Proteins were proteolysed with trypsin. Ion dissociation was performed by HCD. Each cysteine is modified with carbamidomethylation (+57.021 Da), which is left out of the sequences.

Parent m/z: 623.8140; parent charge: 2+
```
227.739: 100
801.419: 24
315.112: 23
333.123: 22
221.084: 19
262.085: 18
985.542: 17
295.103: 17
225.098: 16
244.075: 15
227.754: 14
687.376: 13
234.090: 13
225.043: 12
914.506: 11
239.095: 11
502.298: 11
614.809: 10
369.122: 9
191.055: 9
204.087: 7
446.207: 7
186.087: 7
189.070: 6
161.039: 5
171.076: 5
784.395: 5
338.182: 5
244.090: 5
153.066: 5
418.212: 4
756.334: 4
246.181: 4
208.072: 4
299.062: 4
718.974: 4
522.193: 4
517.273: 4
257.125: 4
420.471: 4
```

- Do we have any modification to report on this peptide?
  Modifications to report: none.

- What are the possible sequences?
  CTAINGQGQAVK (99%)

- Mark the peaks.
  246.18 y2 +VK | 502.30 y5 +GQA | 687.38 y7 +GQ | 801.42 y8 +N | 914.51 y9 +I | 985.54 y10 +A | 262.09 b2 +CT | 333.12 b3 +A | 446.21 b4 +I | 784.40 y8-NH3 | 244.08 b2-H2O | 315.11 b3-H2O | 234.09 a2 | 418.21 a4 | 614.81 precursor-H2O++ | 186.09 internal GQ | 257.13 internal GQA

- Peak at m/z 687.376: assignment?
  You are looking at y7 at m/z 687.376, which corresponds to the last 7 residues (GQGQAVK), charge 1+.

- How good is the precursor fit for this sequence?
  m/z calculated: 623.8141. Resulting error: -0.1 ppm.

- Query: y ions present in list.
  y2, y5, y7, y8, y9 and y10.